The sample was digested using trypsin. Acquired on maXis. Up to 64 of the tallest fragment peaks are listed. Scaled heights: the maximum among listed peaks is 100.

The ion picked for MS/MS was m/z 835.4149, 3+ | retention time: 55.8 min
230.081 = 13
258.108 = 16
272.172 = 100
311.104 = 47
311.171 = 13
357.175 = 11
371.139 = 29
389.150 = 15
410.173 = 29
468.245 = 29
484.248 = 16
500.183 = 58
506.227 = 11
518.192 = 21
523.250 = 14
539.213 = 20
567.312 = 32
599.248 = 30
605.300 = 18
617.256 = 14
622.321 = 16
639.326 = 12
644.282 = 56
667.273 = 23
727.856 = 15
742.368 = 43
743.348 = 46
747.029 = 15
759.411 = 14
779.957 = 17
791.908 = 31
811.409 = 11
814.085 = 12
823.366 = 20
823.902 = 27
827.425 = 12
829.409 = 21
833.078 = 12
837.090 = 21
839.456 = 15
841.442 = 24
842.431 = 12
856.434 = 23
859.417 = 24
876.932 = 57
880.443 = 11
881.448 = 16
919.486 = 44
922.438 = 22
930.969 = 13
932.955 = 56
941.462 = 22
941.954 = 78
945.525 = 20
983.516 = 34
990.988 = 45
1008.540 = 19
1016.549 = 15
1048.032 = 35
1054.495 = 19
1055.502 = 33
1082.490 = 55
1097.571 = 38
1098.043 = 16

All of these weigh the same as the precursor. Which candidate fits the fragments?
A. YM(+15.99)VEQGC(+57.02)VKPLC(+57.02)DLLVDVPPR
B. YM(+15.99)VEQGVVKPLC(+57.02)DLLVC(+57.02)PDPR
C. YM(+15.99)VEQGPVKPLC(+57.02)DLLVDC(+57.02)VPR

Result: B, YM(+15.99)VEQGVVKPLC(+57.02)DLLVC(+57.02)PDPR.

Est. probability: 0.99
What each peak is: [(272.172, "y(2)+"), (644.282, "y(5)+"), (311.104, "b(2)+"), (743.348, "y(6)+"), (919.486, "y(16)++"), (1097.571, "y(19)++"), (1048.032, "y(18)++"), (983.516, "y(17)++"), (791.908, "y(13)++"), (410.173, "b(3)+"), (841.442, "y(14)++"), (667.273, "b(5)+"), (856.434, "y(7)+"), (922.438, "b(8)+"), (829.409, "prec-H2O+++"), (539.213, "b(4)+"), (823.366, "b(7)+"), (258.108, "int(EQ)"), (881.448, "b(15)++"), (484.248, "y(4)+"), (622.321, "b(11)-NH3++"), (727.856, "y(12)++"), (389.150, "int(LC(+57.02)D)"), (814.085, "prec-CH4SO+++"), (357.175, "int(VEQ)")]